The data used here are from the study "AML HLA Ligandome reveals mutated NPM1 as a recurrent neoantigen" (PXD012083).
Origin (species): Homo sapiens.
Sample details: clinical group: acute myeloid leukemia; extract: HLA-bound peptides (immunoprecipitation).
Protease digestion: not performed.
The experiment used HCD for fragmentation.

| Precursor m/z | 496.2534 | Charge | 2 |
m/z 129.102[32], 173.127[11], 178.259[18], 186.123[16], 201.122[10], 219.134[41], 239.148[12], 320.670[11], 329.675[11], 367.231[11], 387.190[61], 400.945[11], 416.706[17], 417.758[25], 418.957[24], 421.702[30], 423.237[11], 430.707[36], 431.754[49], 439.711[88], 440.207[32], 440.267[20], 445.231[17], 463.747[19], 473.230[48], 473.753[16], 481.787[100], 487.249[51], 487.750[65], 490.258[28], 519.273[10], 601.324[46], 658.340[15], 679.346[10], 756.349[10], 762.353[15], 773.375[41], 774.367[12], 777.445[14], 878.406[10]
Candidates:
1. NRCVKGDSL	confident
Molecular formula: C39H70N14O14S
Theoretical neutral mass: 990.4917 Da
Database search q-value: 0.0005
Source protein: Double-stranded RNA-specific adenosine deaminase (ADAR, P55265)
Residues whose order the peaks leave open: N1-V4
Peak annotations:
m/z 129.102[32] <none>, 173.127[11] <none>, 178.259[18] <none>, 186.123[16] <none>, 201.122[10] <y_2-H2O>, 219.134[41] <y_2>, 239.148[12] <none>, 320.670[11] <b_6-H2O++>, 329.675[11] <b_6++>, 367.231[11] <none>, 387.190[61] <b_7++>, 400.945[11] <none>, 416.706[17] <none>, 417.758[25] <none>, 418.957[24] <none>, 421.702[30] <b_8-H2O++>, 423.237[11] <none>, 430.707[36] <b_8++>, 431.754[49] <none>, 439.711[88] <none>, 440.207[32] <none>, 440.267[20] <none>, 445.231[17] <a_4>, 463.747[19] <none>, 473.230[48] <b_4>, 473.753[16] <none>, 481.787[100] <none>, 487.249[51] <prec-H2O++>, 487.750[65] <none>, 490.258[28] <none>, 519.273[10] <y_5>, 601.324[46] <b_5>, 658.340[15] <b_6>, 679.346[10] <none>, 756.349[10] <b_7-NH3>, 762.353[15] <none>, 773.375[41] <b_7>, 774.367[12] <none>, 777.445[14] <none>, 878.406[10] <none>